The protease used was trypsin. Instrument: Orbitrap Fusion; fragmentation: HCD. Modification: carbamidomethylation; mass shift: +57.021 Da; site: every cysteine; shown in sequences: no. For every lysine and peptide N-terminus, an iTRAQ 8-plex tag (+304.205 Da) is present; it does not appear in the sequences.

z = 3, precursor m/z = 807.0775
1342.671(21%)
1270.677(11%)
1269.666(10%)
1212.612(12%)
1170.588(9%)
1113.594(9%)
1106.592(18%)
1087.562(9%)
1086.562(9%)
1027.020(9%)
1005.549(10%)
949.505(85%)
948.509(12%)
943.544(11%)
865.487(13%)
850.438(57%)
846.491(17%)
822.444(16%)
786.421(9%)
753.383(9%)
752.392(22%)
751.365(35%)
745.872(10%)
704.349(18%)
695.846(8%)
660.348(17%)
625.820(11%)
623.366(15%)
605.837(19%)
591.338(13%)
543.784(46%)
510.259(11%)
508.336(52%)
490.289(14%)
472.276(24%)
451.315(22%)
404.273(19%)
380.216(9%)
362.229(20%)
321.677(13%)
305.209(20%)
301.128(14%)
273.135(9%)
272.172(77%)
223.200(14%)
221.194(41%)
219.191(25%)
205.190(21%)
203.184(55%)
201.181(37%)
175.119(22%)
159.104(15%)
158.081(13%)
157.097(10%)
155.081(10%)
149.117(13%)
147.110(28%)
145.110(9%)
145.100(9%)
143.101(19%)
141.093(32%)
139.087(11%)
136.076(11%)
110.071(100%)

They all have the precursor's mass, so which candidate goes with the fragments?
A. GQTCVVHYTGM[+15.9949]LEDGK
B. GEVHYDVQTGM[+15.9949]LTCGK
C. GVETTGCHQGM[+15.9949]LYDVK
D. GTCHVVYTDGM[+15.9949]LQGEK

Answer: A
Looking at matched b and y ions, we get 14 for A, 6 for B, 2 for C and 2 for D.

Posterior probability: 99%
Marked peaks: 110.07 (immonium H); 136.08 (immonium Y); 273.14 (internal HY-CO); 301.13 (internal HY); 305.21 (tag ion); 362.23 (b1); 451.32 (y1); 472.28 (b2-H2O); 490.29 (b2); 508.34 (y2); 543.78 (b7^2); 591.34 (b3); 623.37 (y3); 704.35 (b10^2); 751.37 (b4); 822.44 (a5); 850.44 (b5); 865.49 (y5); 949.51 (b6); 1005.55 (y7-CH4SO); 1086.56 (b7); 1087.56 (b7 iso1); 1106.59 (y8-CH4SO); 1170.59 (y8)